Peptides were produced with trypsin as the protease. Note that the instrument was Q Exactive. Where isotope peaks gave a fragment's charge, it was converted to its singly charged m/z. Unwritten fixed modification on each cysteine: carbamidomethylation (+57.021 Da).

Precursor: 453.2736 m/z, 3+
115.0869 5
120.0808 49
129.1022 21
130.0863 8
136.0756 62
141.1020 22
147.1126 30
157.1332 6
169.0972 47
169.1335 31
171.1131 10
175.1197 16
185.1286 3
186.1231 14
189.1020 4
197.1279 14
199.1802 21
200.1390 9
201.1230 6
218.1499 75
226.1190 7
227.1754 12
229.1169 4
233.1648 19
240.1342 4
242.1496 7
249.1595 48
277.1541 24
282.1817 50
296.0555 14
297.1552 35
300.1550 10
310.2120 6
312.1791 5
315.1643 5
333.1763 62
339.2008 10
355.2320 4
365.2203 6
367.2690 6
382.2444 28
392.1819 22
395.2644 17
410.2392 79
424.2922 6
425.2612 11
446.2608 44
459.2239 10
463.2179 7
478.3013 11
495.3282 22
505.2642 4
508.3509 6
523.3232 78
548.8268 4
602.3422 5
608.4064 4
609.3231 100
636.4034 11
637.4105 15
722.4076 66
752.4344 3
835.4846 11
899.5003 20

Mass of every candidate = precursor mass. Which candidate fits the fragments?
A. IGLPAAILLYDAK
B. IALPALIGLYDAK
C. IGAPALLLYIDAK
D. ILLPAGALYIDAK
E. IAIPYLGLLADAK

C
b and y ion matches: 9 for A, 6 for B, 13 for C, 9 for D and 5 for E.

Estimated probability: 0.99
Explained peaks:
609.3231,y5
410.2392,b5
523.3232,b6
218.1499,y2
722.4076,y6
136.0756,immonium Y
333.1763,y3
282.1817,PAL internal
249.1595,LY-CO internal
169.0972,AP internal
446.2608,y4
297.1552,GAPA internal
147.1126,y1
382.2444,a5
277.1541,LY internal
141.1020,AP-CO internal
495.3282,a6
392.1819,YID internal
129.1022,y1-H2O
199.1802,LL-CO internal
395.2644,PALL internal
227.1754,LL internal
835.4846,y7
636.4034,b7
171.1131,b2
300.1550,IDA internal
339.2008,b4
200.1390,y2-H2O
130.0863,y1-NH3
463.2179,YIDA internal
242.1496,b3
226.1190,GAP internal
508.3509,PALLL internal
157.1332,AL-CO internal
201.1230,y2-NH3
315.1643,y3-H2O
240.1342,APA internal
229.1169,ID internal
505.2642,LYID internal
185.1286,AL internal